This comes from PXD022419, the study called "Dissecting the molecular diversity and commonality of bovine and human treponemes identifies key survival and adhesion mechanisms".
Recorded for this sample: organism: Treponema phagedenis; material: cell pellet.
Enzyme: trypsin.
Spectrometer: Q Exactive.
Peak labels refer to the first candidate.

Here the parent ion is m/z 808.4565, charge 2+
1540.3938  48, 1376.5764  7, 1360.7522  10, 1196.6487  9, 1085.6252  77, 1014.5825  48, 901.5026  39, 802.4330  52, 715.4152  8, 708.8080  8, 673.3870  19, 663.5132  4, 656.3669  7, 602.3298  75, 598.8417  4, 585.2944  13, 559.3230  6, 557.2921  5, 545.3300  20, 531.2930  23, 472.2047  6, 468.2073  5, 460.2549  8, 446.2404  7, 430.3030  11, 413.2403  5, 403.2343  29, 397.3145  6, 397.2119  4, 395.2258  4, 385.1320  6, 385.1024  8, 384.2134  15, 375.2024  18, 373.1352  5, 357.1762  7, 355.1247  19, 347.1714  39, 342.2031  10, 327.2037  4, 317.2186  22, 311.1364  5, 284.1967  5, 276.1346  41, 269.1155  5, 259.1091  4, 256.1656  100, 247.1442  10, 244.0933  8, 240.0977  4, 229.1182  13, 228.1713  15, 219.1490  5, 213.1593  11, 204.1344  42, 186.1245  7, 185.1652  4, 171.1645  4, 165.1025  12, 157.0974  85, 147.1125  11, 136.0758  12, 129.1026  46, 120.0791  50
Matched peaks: y1 +K at 147.1125, y2 +G at 204.1344, y3 +L at 317.2186, y4 +L at 430.3030, y5 +D at 545.3300, y6 +Q at 673.3870, y7 +E at 802.4330, y8 +V at 901.5026, y9 +L at 1014.5825, y10 +A at 1085.6252, y12 +FQ at 1360.7522, b1 +[Carbamyl]-L at 157.0974, b2 +V at 256.1656, b3 +F at 403.2343, b4 +Q at 531.2930, b5 +A at 602.3298, b6 +L at 715.4152, y2-H2O at 186.1245, y6-NH3 at 656.3669, y11-NH3 at 1196.6487, a1 at 129.1026, a2 at 228.1713, LV-CO internal at 185.1652, LV internal at 213.1593, VF-CO internal at 219.1490, VE internal at 229.1182, QD internal at 244.0933, VF internal at 247.1442, FQ internal at 276.1346, ALV internal at 284.1967, LVE internal at 342.2031, FQA internal at 347.1714, EQD-H2O internal at 355.1247, VEQ internal at 357.1762, EQD internal at 373.1352, VFQ internal at 375.2024, ALVE internal at 413.2403, VFQA internal at 446.2404, FQAL internal at 460.2549, VEQD internal at 472.2047, imm. F at 120.0791
Sequence: [Carbamyl]-LVFQALVEQDLLGK
How sure: fairly confident, 90%
Not ruled out: none
Cleavages seen: 13 of 13; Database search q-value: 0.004; Precursor neutral mass: 1614.898 Da; Order not fixed by the main ion series: none